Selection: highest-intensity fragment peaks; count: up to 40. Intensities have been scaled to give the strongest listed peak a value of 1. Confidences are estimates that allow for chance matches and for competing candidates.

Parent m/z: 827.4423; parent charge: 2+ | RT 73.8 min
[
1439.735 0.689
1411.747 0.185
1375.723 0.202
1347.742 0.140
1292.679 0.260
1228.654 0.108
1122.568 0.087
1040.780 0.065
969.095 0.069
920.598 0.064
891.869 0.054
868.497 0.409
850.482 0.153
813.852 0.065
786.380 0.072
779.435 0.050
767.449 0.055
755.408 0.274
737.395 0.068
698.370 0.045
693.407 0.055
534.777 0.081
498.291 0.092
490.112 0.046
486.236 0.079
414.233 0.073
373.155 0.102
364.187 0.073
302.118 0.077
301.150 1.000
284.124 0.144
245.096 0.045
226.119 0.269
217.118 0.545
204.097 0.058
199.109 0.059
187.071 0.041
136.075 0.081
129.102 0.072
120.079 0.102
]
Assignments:
y2 +QG	204.097
y3 +P	301.150
y4 +L	414.233
y8	786.380
b2 +TP	199.109
b7	755.408
b8 +L	868.497
y2-NH3	187.071
y3-NH3	284.124
b7-H2O	737.395
b8-H2O	850.482
int(PM[Oxidation]G)	302.118
int(PM[Oxidation]GA)	373.155
int(PM[Oxidation]GAL)	486.236
Call: TPLLMQALPM[Oxidation]GALPQG, 90%
PTMs: oxidation on M10
Chemical formula: C73H124N18O21S2
Calculated mass: 1652.8630 Da
Intensity explained: 42%
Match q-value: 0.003
Protein's organism: Homo sapiens
Measured neutral mass: 1652.870 Da
Residues the ladder does not order: T1-P2, L3-A7, P9-A12, Q15-G16

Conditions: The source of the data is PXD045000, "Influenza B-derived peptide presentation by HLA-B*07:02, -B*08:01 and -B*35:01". Organism(s): Homo sapiens. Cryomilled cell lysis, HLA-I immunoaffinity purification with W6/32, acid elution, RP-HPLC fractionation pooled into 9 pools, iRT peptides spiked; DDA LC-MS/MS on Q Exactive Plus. Sample conditions: strain: C1R.B*07:02; material: B-lymphoblastoid cells; genotype: transfected with HLA-B*07:02; treatment: uninfected; extract: HLA class I peptides immunopurified with W6/32 antibody; fraction: pool 7. Protease digestion: not performed.